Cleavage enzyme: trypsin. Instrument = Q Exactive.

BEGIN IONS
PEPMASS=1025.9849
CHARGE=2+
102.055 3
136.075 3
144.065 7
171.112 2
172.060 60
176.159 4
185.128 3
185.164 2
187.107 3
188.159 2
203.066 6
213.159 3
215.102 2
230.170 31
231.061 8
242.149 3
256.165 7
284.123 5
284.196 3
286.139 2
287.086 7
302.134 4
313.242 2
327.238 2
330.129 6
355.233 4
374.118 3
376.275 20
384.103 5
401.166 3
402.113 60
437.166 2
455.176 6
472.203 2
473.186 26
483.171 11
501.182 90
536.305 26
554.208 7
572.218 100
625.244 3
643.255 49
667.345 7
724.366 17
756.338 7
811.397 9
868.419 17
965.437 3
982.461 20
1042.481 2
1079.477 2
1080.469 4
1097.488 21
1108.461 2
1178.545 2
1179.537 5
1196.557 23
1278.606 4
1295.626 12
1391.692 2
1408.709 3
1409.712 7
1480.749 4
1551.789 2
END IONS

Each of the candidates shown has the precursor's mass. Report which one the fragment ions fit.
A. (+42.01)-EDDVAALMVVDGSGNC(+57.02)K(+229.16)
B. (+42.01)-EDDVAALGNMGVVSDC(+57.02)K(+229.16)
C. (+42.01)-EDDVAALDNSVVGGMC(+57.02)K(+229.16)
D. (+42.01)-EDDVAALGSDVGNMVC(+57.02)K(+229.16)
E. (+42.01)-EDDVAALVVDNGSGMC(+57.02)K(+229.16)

E, which is (+42.01)-EDDVAALVVDNGSGMC(+57.02)K(+229.16). Matched b and y ions per candidate: 11 for A, 11 for B, 13 for C, 11 for D and 18 for E.

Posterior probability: 99%
Identified fragments:
b5 572.218
b4 501.182
b1 172.060
b3 402.113
b6 643.255
cleaved tag 230.170
y2 536.305
a4 473.186
y9 1196.557
y8 1097.488
y1 376.275
y7 982.461
y4 724.366
y6 868.419
y10 1295.626
b4-H2O 483.171
y5 811.397
int. DD 231.061
a1 144.065
b7 756.338
int. AAL 256.165
y3 667.345
b5-H2O 554.208
b2 287.086
int. DD-CO 203.066
int. DDV 330.129
y9-NH3 1179.537
b3-H2O 384.103
y8-NH3 1080.469
y10-NH3 1278.606
int. VAAL 355.233
y11 1408.709
y7-NH3 965.437
int. DDVA 401.166
int. AL 185.128
int. DV-CO 187.107
int. LV 213.159
imm(E) 102.055
b6-H2O 625.244
int. ALV 284.196
int. VAA 242.149
a3 374.118
y9-H2O 1178.545
int. LV-CO 185.164
int. DVA 286.139
int. DV 215.102
y8-H2O 1079.477
int. VA 171.112
y11-NH3 1391.692